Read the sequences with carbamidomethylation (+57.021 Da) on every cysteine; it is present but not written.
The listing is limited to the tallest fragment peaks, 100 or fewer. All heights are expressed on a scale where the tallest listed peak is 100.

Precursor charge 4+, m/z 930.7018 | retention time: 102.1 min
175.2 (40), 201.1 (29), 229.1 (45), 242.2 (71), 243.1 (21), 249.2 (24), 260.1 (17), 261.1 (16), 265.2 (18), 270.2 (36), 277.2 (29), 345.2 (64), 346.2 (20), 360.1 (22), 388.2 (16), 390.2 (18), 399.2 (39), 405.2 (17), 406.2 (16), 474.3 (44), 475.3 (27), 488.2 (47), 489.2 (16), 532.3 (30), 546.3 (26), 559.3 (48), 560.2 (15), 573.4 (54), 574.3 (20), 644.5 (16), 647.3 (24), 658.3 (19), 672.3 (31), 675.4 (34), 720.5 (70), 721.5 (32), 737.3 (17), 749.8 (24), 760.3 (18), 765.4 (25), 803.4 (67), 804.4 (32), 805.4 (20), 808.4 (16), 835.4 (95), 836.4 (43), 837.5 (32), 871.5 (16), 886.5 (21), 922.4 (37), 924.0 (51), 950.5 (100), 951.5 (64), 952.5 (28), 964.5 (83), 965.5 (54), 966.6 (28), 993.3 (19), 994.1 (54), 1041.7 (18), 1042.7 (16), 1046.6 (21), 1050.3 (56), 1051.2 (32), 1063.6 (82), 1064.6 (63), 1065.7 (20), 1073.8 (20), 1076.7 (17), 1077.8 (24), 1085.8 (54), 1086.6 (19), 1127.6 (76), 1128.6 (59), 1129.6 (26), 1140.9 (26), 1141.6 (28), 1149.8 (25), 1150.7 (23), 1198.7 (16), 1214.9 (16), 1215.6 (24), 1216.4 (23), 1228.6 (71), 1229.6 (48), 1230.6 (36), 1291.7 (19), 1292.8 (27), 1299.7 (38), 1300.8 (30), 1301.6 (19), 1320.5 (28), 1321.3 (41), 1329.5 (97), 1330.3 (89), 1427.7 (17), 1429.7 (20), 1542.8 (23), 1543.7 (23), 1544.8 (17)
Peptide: (fo)-KIEFEQFLPMMQAISNNKDQATYEDFVEGLR (prob. 0.35); alternatively K(fo)IEFEQFLPMMQAISNNKDQATYEDFVEGLR (prob. 0.25)
Positional isomers that this scan does not fully resolve.
Measured neutral mass: 3718.778 Da
Interpreted peaks, assuming the first: [(175.2, "y1"), (345.2, "y3"), (474.3, "y4"), (573.4, "y5"), (720.5, "y6"), (835.4, "y7"), (964.5, "y8"), (1127.6, "y9"), (1228.6, "y10"), (1299.7, "y11"), (1427.7, "y12"), (1542.8, "y13"), (1050.3, "y18^2+"), (1085.8, "y19^2+"), (1149.8, "y20^2+"), (1329.5, "y23^2+"), (886.5, "y23^3+"), (270.2, "b2"), (399.2, "b3"), (546.3, "b4"), (675.4, "b5"), (803.4, "b6"), (950.5, "b7"), (1063.6, "b8"), (532.3, "b8^2+"), (1291.7, "b10"), (1076.7, "y19-18^2+"), (658.3, "b5-17"), (1046.6, "b8-17"), (242.2, "a2"), (574.3, "y5 isotope"), (721.5, "y6 isotope"), (804.4, "b6 isotope"), (836.4, "y7 isotope"), (951.5, "b7 isotope"), (965.5, "y8 isotope"), (1064.6, "b8 isotope"), (1128.6, "y9 isotope"), (1229.6, "y10 isotope"), (1300.8, "y11 isotope"), (1543.7, "y13 isotope")]

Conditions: Species sampled: Homo sapiens. Sample details: material: skeletal muscle biopsy; clinical group: healthy (no neuromuscular disorder); extract: whole tissue protein lysate, tryptic digest. The proteins underwent trypsin digestion. Instrument: Orbitrap Fusion Lumos (fragmentation by HCD). Low-resolution MS/MS; allow 0.5 m/z on fragment masses.